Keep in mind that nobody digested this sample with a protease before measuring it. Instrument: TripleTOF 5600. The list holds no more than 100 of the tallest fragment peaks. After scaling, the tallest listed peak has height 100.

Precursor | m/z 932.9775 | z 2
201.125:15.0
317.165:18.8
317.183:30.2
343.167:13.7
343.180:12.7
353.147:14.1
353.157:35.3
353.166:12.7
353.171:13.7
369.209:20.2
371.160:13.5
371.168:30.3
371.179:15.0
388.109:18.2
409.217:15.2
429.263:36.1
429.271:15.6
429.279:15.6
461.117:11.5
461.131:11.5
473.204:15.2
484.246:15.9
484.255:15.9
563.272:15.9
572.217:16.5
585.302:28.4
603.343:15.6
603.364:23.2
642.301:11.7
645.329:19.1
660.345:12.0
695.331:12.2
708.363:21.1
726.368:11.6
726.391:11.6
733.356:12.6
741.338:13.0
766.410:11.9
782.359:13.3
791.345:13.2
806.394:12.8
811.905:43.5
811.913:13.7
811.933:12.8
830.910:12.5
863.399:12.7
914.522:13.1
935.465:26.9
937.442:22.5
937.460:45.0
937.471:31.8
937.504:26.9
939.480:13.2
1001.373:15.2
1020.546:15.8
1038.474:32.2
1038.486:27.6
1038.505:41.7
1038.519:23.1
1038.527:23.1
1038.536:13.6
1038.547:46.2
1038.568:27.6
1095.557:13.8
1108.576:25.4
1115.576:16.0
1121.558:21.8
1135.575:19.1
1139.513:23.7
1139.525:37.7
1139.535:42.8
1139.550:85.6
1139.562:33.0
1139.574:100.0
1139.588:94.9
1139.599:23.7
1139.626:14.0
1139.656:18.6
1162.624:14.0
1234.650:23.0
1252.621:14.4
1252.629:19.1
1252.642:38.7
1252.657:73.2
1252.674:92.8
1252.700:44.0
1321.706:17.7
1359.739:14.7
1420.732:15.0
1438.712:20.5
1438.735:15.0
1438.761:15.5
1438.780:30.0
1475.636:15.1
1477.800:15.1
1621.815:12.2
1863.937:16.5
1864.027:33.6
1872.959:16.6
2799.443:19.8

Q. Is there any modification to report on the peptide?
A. No.

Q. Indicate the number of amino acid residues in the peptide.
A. 16 residues in total.

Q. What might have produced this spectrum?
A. ELPSWLTTGNYRIESV
Confidence: confident, 99%

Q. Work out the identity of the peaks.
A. 1139.57 y10; 1252.66 y11; 937.47 y8; 1038.52 y9; 1234.65 y11-H2O; 1121.56 y10-H2O; 708.36 b6-H2O; 603.34 y5; 409.22 b4-H2O; 1438.74 y12; 1420.73 y12-H2O; 811.91 y14^2; 830.91 b14^2; 766.41 y6; 726.39 b6

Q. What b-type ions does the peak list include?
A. b6 and b14.

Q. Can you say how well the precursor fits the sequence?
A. Calculation gives m/z 932.9756, hence an error of +2.0 ppm.

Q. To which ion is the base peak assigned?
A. Peak at m/z 1139.574, assigned y10: the last 10 residues (TTGNYRIESV), charge 1+.